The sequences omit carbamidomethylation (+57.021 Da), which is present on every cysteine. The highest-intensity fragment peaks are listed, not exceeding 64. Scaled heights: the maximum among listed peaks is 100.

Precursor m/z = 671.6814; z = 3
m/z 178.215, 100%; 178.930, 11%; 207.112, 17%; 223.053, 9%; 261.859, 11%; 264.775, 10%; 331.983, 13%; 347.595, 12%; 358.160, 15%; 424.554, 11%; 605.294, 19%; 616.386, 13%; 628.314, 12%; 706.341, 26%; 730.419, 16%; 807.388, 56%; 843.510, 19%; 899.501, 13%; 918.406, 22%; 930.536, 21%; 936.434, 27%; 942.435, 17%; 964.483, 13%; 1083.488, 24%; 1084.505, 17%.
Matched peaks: 605.294 y5 | 616.386 b4 | 706.341 y6 | 730.419 b6 | 807.388 y7 | 843.510 b7 | 918.406 y8-18 | 930.536 b8 | 936.434 y8 | 1083.488 y9
Call: K[GG]LFIGGLSFETTDDSLR
P(correct): 0.99
Modified residues: a diglycine remnant of ubiquitin on K1 | Elemental formula: C89H141N23O30 | Monoisotopic mass: 2012.0215 Da | Explained intensity: 46% | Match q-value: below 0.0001 | Source protein: Heterogeneous nuclear ribonucleoprotein A3 (HNRNPA3, P51991) | Protein's organism: Homo sapiens | Precursor neutral mass: 2012.022 Da | Order not fixed by the main ion series: K1-I4, D13-R17

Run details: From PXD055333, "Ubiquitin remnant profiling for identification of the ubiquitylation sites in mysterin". The specimen is from Homo sapiens. Recorded for this sample: strain: HEK293T; material: cells; genotype: mysterin RZ finger mutant (H4509A) overexpression; extract: K-ε-GG ubiquitin remnant peptide enrichment. The protein sample was treated with trypsin for digestion. Instrument and fragmentation method: Orbitrap Fusion Lumos, HCD.